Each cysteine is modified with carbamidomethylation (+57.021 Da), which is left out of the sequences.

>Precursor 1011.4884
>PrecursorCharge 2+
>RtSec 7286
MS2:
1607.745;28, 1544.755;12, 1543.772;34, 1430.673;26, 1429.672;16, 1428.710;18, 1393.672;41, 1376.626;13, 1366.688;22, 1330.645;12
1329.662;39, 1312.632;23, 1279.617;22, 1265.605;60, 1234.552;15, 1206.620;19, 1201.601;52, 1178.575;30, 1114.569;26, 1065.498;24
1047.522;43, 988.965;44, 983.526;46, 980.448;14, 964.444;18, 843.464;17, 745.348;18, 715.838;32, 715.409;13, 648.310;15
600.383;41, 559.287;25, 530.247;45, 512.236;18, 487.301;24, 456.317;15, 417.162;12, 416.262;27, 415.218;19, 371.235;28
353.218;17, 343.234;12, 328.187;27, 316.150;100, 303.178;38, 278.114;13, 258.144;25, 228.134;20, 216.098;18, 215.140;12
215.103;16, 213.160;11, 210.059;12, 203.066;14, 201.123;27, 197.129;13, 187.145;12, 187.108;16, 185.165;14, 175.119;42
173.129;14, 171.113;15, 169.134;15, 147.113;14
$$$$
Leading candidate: SDLVDVQSMGM[+15.9949]QDLAIQR (99%)
Precursor mass error: +3.2 ppm; Matched intensity: 51%; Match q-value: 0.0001; Protein: Protein containing ALS2cr12 (ALS2CR12) signature (B0507.8, Q22882); Position in protein: 198-215; Species: Caenorhabditis elegans
Marked peaks: 175.12 is y(1); 203.07 is b(2); 303.18 is y(2); 316.15 is b(3); 328.19 is internal DLV; 415.22 is b(4); 416.26 is y(3); 487.30 is y(4); 512.24 is b(5)-H2O; 530.25 is b(5); 600.38 is y(5); 715.41 is y(6); 843.46 is y(7); 983.53 is y(9)-CH4SO; 1047.52 is y(9); 1114.57 is y(10)-CH4SO; 1178.58 is y(10); 1201.60 is y(11)-CH4SO; 1265.61 is y(11); 1329.66 is y(12)-CH4SO; 1376.63 is y(12)-NH3; 1393.67 is y(12); 1607.75 is y(14)

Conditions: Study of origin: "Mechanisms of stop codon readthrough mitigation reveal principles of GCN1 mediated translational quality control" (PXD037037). Species in the dataset: Caenorhabditis elegans and Homo sapiens. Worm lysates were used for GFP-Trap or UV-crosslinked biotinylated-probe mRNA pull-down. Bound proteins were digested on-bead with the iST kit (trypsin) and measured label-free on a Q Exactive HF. Peptides were produced with trypsin as the protease. For these measurements the instrument was Q Exactive HF and fragmentation was done by HCD.